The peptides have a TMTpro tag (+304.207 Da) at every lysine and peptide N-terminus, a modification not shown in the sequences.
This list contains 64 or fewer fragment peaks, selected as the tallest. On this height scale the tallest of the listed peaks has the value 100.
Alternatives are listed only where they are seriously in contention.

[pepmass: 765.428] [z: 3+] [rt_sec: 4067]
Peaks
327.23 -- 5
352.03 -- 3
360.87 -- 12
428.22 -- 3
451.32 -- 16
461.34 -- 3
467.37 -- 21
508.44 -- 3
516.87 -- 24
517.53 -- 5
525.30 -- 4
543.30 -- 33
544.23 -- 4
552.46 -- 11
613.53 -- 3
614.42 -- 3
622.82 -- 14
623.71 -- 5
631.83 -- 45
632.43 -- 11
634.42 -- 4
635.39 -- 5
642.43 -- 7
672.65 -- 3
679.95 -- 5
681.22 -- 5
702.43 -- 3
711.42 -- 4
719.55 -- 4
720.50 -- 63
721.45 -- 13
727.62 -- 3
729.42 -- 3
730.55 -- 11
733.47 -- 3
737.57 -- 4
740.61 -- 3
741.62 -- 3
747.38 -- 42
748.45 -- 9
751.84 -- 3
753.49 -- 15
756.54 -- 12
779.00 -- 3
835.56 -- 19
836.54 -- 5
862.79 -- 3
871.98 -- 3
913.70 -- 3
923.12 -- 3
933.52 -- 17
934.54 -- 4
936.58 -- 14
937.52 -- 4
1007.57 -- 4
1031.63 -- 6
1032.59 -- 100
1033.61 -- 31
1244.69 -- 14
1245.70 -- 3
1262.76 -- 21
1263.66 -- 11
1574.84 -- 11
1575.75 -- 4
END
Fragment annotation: y1 +K = 451.32 | y2 +T = 552.46 | y4 +PA = 720.50 | y4^2+ = 360.87 | y5 +D = 835.56 | y6 +T = 936.58 | y7 +A = 1007.57 | y10 +PTG = 1262.76 | y10^2+ = 631.83 | b3 +SNQ = 634.42 | b4 +I = 747.38 | b5 +W = 933.52 | b5^2+ = 467.37 | b6 +V = 1032.59 | b6^2+ = 516.87 | b10^2+ = 679.95 | b11^2+ +T = 730.55 | b12 +D = 1574.84 | b14^2+ +PA = 871.98 | y4-18 = 702.43 | y10-18 = 1244.69 | y10-18^2+ = 622.82 | b4-18 = 729.42 | b9-18^2+ = 635.39 | b12-18^2+ = 779.00 | y4 isotope = 721.45 | b4 isotope = 748.45 | b5 isotope = 934.54 | y6 isotope = 937.52 | b6 isotope = 1033.61 | y10 isotope = 1263.66 | b12 isotope = 1575.75
Call: SNQIWVPTGATDPATK
Estimated confidence: 0.99
Modifications: only the fixed ones; Formula: C90[13C]14H166N22[15N]4O31; Calculated monoisotopic mass: 2293.2563 Da; Intensity explained: 76%; Cleavages seen: 10 of 15; From protein: Protein 4.1 homolog (cora, Q9V8R9); Residues: 1126-1141; Residues whose order the peaks leave open: S1-Q3, P7-G9, P13-A14

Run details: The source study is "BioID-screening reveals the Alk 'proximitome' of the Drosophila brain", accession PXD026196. The origin of the sample is Drosophila melanogaster. Conditions of this sample: material: larval brain; extract: streptavidin pull-down of biotinylated proteins. The enzyme used for digestion was trypsin. Spectra were acquired by CID fragmentation; the instrument was Orbitrap Fusion Lumos. Fragment masses are of low resolution, good to about 0.5 m/z.